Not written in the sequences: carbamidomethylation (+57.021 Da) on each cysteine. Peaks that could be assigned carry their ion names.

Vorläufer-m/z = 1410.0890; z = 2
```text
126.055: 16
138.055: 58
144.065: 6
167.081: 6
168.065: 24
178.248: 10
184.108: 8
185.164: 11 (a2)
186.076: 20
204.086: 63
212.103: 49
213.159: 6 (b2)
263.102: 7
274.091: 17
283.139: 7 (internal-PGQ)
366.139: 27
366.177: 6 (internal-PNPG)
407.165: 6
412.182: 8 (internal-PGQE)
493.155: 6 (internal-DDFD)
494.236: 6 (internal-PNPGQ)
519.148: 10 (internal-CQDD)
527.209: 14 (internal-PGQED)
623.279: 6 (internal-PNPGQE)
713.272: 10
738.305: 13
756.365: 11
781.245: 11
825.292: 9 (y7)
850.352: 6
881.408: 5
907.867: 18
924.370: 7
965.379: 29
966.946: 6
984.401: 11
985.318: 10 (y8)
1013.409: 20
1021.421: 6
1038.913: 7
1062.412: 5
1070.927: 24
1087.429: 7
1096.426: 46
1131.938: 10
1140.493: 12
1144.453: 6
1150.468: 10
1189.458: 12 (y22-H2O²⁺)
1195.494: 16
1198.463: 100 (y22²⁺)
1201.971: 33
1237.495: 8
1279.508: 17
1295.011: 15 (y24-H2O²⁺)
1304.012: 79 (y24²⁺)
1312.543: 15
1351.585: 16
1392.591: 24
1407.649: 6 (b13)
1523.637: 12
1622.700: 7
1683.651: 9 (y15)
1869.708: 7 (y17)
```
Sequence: LVPNPGQEDADRDGVGDVCQDDFDAD
Confidence: 0.85
PTMs: only the fixed ones
Elemental formula: C114H171N33O49S
Mass error: +0.4 ppm
Source protein: Cartilage oligomeric matrix protein (COMP, P49747)
Precursor neutral mass: 2818.163 Da
Residues the ladder does not order: L1-V2, P3-N4, P5-D9, A10-D11, R12-D13, G14-V18, Q20-D26

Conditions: The sample was sourced from Homo sapiens. Conditions of this sample: material: intervertebral disc; extract: 4M guanidine hydrochloride extract, tryptic peptides; fraction: high pH reversed-phase fraction 2. For digestion, trypsin was used. Spectra were acquired by HCD fragmentation; the instrument was Orbitrap Fusion Lumos.